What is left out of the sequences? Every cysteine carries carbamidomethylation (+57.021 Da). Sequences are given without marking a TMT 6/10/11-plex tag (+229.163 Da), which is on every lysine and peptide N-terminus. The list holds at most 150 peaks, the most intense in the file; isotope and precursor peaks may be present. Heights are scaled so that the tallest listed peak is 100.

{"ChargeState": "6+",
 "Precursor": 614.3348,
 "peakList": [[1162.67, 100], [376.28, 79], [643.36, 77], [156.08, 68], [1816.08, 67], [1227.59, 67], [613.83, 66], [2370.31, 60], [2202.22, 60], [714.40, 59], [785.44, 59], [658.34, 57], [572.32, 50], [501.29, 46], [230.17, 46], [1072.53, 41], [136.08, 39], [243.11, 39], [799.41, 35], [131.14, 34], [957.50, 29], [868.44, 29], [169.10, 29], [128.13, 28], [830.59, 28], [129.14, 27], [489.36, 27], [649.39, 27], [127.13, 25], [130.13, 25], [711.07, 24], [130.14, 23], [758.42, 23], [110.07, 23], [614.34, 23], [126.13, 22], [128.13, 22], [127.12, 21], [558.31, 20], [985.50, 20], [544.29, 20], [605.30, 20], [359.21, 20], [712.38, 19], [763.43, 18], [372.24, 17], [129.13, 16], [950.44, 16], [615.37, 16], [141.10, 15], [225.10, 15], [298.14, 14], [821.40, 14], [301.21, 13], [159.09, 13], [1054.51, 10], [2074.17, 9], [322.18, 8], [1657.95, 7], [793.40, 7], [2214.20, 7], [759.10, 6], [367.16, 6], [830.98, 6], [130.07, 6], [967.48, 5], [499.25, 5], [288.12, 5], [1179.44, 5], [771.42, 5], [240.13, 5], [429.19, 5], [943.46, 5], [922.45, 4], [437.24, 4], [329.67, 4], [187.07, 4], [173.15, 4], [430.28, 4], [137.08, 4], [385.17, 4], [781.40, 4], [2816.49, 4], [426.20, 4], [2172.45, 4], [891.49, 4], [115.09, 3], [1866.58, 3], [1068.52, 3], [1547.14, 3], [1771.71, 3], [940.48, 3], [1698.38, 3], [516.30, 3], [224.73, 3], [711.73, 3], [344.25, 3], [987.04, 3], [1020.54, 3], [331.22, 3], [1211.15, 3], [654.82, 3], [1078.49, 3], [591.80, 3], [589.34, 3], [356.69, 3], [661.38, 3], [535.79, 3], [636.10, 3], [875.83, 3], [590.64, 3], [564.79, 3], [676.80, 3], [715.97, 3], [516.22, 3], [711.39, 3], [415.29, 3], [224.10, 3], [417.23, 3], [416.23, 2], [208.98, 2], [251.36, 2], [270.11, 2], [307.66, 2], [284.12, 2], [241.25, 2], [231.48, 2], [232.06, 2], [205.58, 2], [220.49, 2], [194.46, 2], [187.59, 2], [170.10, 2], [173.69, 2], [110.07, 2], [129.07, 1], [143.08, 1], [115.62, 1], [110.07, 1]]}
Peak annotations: [(376.28, "y1"), (830.59, "y3"), (1816.08, "y10"), (2074.17, "y12"), (711.07, "y13^3"), (2202.22, "y14"), (758.42, "y15^3"), (2370.31, "y16"), (301.21, "b1"), (372.24, "b2"), (501.29, "b3"), (572.32, "b4"), (643.36, "b5"), (714.40, "b6"), (785.44, "b7"), (344.25, "a2"), (615.37, "a5"), (614.34, "p^6"), (240.13, "int AAP"), (270.11, "int AES-18"), (288.12, "int AES"), (298.14, "int PAE"), (385.17, "int PAES"), (426.20, "int PAAGE"), (230.17, "intact tag"), (126.13, "tag reporter"), (127.12, "tag reporter"), (127.13, "tag reporter"), (128.13, "tag reporter"), (128.13, "tag reporter"), (129.13, "tag reporter"), (129.14, "tag reporter"), (130.13, "tag reporter"), (130.14, "tag reporter"), (131.14, "tag reporter")]
Peptide: AAEAAAAPAESAAPAAGEEPSKEEGEPKK 0.99
Modified residues: only the fixed ones; Chemical formula: C148[13C]16H266N36[15N]4O54; Monoisotopic mass: 3679.9716 Da; Mass error: -1.8 ppm; Share of listed intensity explained: 47%; Cleavages seen: 15 of 28; From protein: Brain acid soluble protein 1 (BASP1, P80723); Position in protein: 122-150; Order not shown by the fragments: P8-A13, P20-E26, P27-K28

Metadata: Organism(s): Homo sapiens. Conditions of this sample: strain: hiPSC-derived retinal pigment epithelium (from IMR-90 fibroblast iPSCs); material: cells. Peptides were generated by digestion with trypsin. Recorded on Q Exactive. Fragment peaks have been charge-reduced to 1+ wherever their charge could be determined.